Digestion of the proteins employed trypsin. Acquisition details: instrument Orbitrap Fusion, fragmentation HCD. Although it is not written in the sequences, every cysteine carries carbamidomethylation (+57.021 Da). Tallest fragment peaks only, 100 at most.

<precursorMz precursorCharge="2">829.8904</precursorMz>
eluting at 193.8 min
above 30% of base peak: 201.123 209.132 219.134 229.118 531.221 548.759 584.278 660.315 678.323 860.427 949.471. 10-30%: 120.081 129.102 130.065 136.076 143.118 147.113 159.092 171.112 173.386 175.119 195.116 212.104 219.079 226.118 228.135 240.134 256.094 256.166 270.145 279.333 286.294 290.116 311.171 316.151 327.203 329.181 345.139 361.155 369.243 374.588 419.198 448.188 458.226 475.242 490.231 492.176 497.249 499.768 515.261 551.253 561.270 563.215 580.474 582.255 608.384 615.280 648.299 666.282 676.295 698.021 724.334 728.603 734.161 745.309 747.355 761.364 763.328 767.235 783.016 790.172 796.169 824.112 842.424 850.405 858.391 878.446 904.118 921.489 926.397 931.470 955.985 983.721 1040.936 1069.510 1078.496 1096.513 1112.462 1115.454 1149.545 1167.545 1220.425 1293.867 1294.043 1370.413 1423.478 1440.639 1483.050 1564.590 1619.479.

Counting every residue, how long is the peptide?
Length: 16 residues.

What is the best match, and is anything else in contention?
VAGTWYSLAM[Oxidation]AASDIS (secure)

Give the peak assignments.
201.123 → y2-H2O
860.427 → b8-H2O
949.471 → b9
660.315 → b6-H2O
219.134 → y2
678.323 → b6
763.328 → y8-H2O
1096.513 → b10
136.076 → imm. Y
1167.545 → b11
171.112 → b2
311.171 → b4-H2O
159.092 → imm. W
290.116 → int(AM[Oxidation]A)
329.181 → b4
931.470 → b9-H2O
228.135 → b3
143.118 → a2
316.151 → y3-H2O
878.446 → b8
1078.496 → b10-H2O
515.261 → b5
1149.545 → b11-H2O
419.198 → int(SLAM[Oxidation])
361.155 → int(AM[Oxidation]AA)
497.249 → b5-H2O
1440.639 → b14
345.139 → int(AASD)

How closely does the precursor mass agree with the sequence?
A theoretical m/z of 829.8902 puts the error at +0.3 ppm.